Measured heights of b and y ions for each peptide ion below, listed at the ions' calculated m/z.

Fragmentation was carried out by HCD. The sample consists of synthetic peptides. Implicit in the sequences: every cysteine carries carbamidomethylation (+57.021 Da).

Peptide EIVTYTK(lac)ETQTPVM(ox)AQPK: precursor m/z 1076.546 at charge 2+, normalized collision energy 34
mz:1709.84; ab:6; ion:y14
mz:1709.83; ab:6; ion:b14
mz:1546.78; ab:24; ion:y13
mz:1445.73; ab:29; ion:y12
mz:1245.61; ab:52; ion:y11
mz:1116.57; ab:52; ion:y10
mz:1036.52; ab:6; ion:b8
mz:1015.52; ab:26; ion:y9
mz:887.47; ab:60; ion:y8
mz:786.42; ab:100; ion:y7
mz:707.36; ab:7; ion:b6
mz:689.37; ab:17; ion:y6
mz:606.31; ab:8; ion:b5
mz:590.30; ab:32; ion:y5
mz:443.26; ab:38; ion:y4
mz:443.25; ab:38; ion:b4
mz:372.22; ab:14; ion:y3
mz:342.20; ab:27; ion:b3
mz:244.17; ab:67; ion:y2
mz:243.13; ab:78; ion:b2
mz:147.11; ab:17; ion:y1

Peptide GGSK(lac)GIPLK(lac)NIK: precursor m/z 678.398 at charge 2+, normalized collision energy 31
mz:1209.68; ab:1; ion:b11
mz:1154.71; ab:1; ion:y9
mz:982.56; ab:1; ion:b9
mz:954.60; ab:23; ion:y8
mz:897.58; ab:11; ion:y7
mz:784.49; ab:100; ion:y6
mz:782.44; ab:1; ion:b8
mz:687.44; ab:4; ion:y5
mz:669.36; ab:3; ion:b7
mz:605.35; ab:1; ion:b11^2
mz:577.86; ab:1; ion:y9^2
mz:574.36; ab:7; ion:y4
mz:572.30; ab:9; ion:b6
mz:459.22; ab:7; ion:b5
mz:402.20; ab:4; ion:b4
mz:392.75; ab:1; ion:y6^2
mz:391.72; ab:1; ion:b8^2
mz:374.24; ab:10; ion:y3
mz:335.18; ab:2; ion:b7^2
mz:260.20; ab:3; ion:y2
mz:202.08; ab:3; ion:b3
mz:147.11; ab:16; ion:y1
mz:115.05; ab:3; ion:b2

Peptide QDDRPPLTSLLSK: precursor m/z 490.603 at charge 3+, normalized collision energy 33
mz:1123.57; ab:3; ion:b10
mz:1010.49; ab:4; ion:b9
mz:955.58; ab:8; ion:y9
mz:858.53; ab:10; ion:y8
mz:761.48; ab:13; ion:y7
mz:671.37; ab:15; ion:y12^2
mz:648.39; ab:88; ion:y6
mz:613.86; ab:16; ion:y11^2
mz:556.35; ab:9; ion:y10^2
mz:547.34; ab:48; ion:y5
mz:515.22; ab:3; ion:b4
mz:478.29; ab:6; ion:y9^2
mz:462.23; ab:3; ion:b8^2
mz:460.31; ab:24; ion:y4
mz:429.77; ab:4; ion:y8^2
mz:347.23; ab:58; ion:y3
mz:306.64; ab:6; ion:b5^2
mz:244.09; ab:4; ion:b2
mz:234.14; ab:100; ion:y2
mz:230.66; ab:3; ion:y4^2
mz:147.11; ab:79; ion:y1

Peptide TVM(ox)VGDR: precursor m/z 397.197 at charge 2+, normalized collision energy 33
mz:447.23; ab:8; ion:b4
mz:446.24; ab:15; ion:y4
mz:347.17; ab:28; ion:y3
mz:290.15; ab:54; ion:y2
mz:201.12; ab:14; ion:b2
mz:175.12; ab:100; ion:y1

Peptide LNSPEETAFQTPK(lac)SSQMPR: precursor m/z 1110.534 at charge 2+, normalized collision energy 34
mz:1679.81; ab:9; ion:y14
mz:1550.76; ab:21; ion:y13
mz:1449.72; ab:30; ion:y12
mz:1378.68; ab:46; ion:y11
mz:1231.61; ab:37; ion:y10
mz:1103.55; ab:51; ion:y9
mz:1002.50; ab:100; ion:y8
mz:905.45; ab:6; ion:y7
mz:705.33; ab:15; ion:y6
mz:618.30; ab:11; ion:y5
mz:403.21; ab:6; ion:y3
mz:315.17; ab:9; ion:b3
mz:272.17; ab:23; ion:y2
mz:228.13; ab:14; ion:b2
mz:175.12; ab:19; ion:y1

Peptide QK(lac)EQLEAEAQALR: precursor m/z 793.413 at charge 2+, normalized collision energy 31
mz:1257.64; ab:46; ion:y11
mz:1128.60; ab:47; ion:y10
mz:1099.53; ab:10; ion:b9
mz:1000.54; ab:55; ion:y9
mz:887.46; ab:72; ion:y8
mz:758.42; ab:76; ion:y7
mz:706.36; ab:10; ion:b12^2
mz:687.38; ab:20; ion:y6
mz:629.33; ab:7; ion:y11^2
mz:614.30; ab:2; ion:b10^2
mz:558.34; ab:44; ion:y5
mz:487.30; ab:31; ion:y4
mz:458.22; ab:27; ion:b3
mz:450.23; ab:1; ion:b7^2
mz:359.24; ab:22; ion:y3
mz:329.18; ab:58; ion:b2
mz:288.20; ab:30; ion:y2
mz:175.12; ab:100; ion:y1

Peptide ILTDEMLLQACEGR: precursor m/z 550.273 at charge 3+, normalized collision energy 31
mz:1206.56; ab:3; ion:y10
mz:1077.52; ab:7; ion:y9
mz:946.48; ab:11; ion:y8
mz:929.50; ab:1; ion:b8
mz:833.39; ab:36; ion:y7
mz:816.42; ab:22; ion:b7
mz:720.31; ab:62; ion:y6
mz:703.33; ab:65; ion:b6
mz:592.25; ab:100; ion:y5
mz:572.29; ab:15; ion:b5
mz:539.26; ab:2; ion:y9^2
mz:521.21; ab:19; ion:y4
mz:473.74; ab:9; ion:y8^2
mz:443.25; ab:5; ion:b4
mz:417.20; ab:11; ion:y7^2
mz:361.18; ab:7; ion:y3
mz:296.63; ab:6; ion:y5^2
mz:232.14; ab:42; ion:y2
mz:227.18; ab:32; ion:b2
mz:181.10; ab:32; ion:y3^2
mz:175.12; ab:38; ion:y1

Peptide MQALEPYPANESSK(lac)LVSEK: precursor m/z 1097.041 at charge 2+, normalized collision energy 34
mz:1620.81; ab:42; ion:y14
mz:1360.70; ab:55; ion:y12
mz:1192.61; ab:11; ion:y10
mz:949.52; ab:22; ion:y8
mz:575.34; ab:16; ion:y5
mz:462.26; ab:17; ion:y4
mz:444.23; ab:12; ion:b4
mz:363.19; ab:24; ion:y3
mz:331.14; ab:100; ion:b3
mz:260.11; ab:83; ion:b2
mz:147.11; ab:12; ion:y1

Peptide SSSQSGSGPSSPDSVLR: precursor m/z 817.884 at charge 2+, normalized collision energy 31
mz:1245.61; ab:51; ion:y13
mz:1158.57; ab:24; ion:y12
mz:1101.55; ab:21; ion:y11
mz:1014.52; ab:100; ion:y10
mz:957.50; ab:75; ion:y9
mz:860.45; ab:18; ion:y8
mz:775.32; ab:22; ion:b9
mz:773.42; ab:15; ion:y7
mz:686.38; ab:69; ion:y6
mz:621.25; ab:12; ion:b7
mz:589.33; ab:3; ion:y5
mz:507.76; ab:7; ion:y10^2
mz:479.25; ab:2; ion:y9^2
mz:477.19; ab:9; ion:b5
mz:474.30; ab:12; ion:y4
mz:387.27; ab:12; ion:y3
mz:288.20; ab:14; ion:y2
mz:175.12; ab:68; ion:y1
mz:175.07; ab:29; ion:b2

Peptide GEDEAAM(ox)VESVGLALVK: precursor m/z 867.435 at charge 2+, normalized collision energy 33
mz:1232.69; ab:41; ion:y12
mz:1161.65; ab:56; ion:y11
mz:1014.62; ab:100; ion:y10
mz:915.55; ab:98; ion:y9
mz:786.51; ab:68; ion:y8
mz:600.41; ab:59; ion:y6
mz:573.22; ab:20; ion:b6
mz:431.14; ab:29; ion:b4
mz:430.30; ab:41; ion:y4
mz:359.27; ab:20; ion:y3
mz:302.10; ab:49; ion:b3
mz:246.18; ab:24; ion:y2
mz:187.07; ab:62; ion:b2
mz:147.11; ab:57; ion:y1